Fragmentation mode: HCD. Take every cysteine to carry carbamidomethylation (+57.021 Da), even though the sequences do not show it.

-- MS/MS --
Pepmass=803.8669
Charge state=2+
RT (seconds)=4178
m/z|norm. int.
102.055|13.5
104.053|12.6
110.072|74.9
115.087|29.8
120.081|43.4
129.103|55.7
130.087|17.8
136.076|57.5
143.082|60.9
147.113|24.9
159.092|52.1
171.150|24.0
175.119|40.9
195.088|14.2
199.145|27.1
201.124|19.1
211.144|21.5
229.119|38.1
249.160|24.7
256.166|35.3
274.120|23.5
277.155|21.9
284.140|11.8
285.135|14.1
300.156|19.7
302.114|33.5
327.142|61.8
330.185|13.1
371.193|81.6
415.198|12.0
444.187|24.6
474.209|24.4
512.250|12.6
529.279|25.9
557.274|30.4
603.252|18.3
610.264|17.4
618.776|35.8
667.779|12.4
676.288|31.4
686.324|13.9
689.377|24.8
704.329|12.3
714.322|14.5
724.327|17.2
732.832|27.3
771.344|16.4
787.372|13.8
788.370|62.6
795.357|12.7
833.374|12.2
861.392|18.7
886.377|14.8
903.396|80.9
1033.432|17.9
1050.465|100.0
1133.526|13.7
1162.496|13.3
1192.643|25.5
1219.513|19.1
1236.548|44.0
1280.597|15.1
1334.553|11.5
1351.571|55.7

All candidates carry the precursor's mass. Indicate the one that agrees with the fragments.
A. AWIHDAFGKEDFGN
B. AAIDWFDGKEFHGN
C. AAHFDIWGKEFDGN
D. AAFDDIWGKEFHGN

The answer is B. The counts of b and y ions that match are 2 for A, 17 for B, 2 for C and 8 for D.

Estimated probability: 0.99
Ions assigned: y(9) at 1050.465, b(4) at 371.193, y(8) at 903.396, imm. H at 110.072, y(7) at 788.370, y(3) at 327.142, b(2) at 143.082, y(11) at 1351.571, imm. W at 159.092, y(10) at 1236.548, imm. F at 120.081, internal-ID at 229.119, y(10)²⁺ at 618.776, b(3) at 256.166, internal-DW at 302.114, y(11)²⁺ at 676.288, b(5) at 557.274, a(2) at 115.087, y(12)²⁺ at 732.832, a(5) at 529.279, y(4) at 474.209, internal-DW-CO at 274.120, internal-AID at 300.156, internal-ID-CO at 201.124, y(10)-NH3 at 1219.513, y(5) at 603.252, y(9)-NH3 at 1033.432, y(10)-NH3²⁺ at 610.264, y(7)-NH3 at 771.344, b(11) at 1280.597, y(8)-NH3 at 886.377, y(6)-NH3 at 714.322, internal-HG at 195.088, internal-FH at 285.135, b(6)-H2O at 686.324, b(10) at 1133.526, imm. E at 102.055, precursor-NH3²⁺ at 795.357, y(11)-NH3²⁺ at 667.779, internal-IDW at 415.198, y(11)-NH3 at 1334.553